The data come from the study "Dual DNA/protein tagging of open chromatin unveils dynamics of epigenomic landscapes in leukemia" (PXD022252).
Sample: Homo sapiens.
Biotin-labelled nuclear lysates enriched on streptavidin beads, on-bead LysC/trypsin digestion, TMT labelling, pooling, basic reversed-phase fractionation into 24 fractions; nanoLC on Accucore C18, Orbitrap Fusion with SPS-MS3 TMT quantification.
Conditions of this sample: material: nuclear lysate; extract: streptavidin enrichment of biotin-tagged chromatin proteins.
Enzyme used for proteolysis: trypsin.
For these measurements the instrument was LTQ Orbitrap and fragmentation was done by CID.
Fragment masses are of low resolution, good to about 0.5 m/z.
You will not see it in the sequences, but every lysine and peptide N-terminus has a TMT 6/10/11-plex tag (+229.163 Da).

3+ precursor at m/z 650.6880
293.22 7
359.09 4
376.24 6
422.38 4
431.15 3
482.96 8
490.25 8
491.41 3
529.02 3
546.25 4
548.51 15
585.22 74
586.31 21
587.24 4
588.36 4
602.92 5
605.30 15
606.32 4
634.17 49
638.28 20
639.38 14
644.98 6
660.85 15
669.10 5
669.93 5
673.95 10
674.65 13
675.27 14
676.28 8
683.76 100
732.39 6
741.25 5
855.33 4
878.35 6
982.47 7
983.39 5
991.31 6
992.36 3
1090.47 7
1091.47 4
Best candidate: FLELSYLNGVPEPSR (prob. 99%)
Mods: only the fixed ones
Calculated monoisotopic mass: 1949.0461 Da
Matched intensity: 66%
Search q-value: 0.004
Protein: KH domain-containing, RNA-binding, signal transduction-associated protein 1 (KHDRBS1, Q07666)
Fragment annotation: 683.76 is b(10)^2, 585.22 is y(5), 634.17 is b(9)^2, 586.31 is y(5) 13C, 548.51 is b(7)^2, 605.30 is b(8)^2, 674.65 is b(10)-H2O^2, 490.25 is b(2), 293.22 is y(5)^2, 982.47 is b(6), 732.39 is b(4), 741.25 is y(7), 983.39 is b(6) 13C, 359.09 is y(3), 855.33 is y(8), 491.41 is b(2) 13C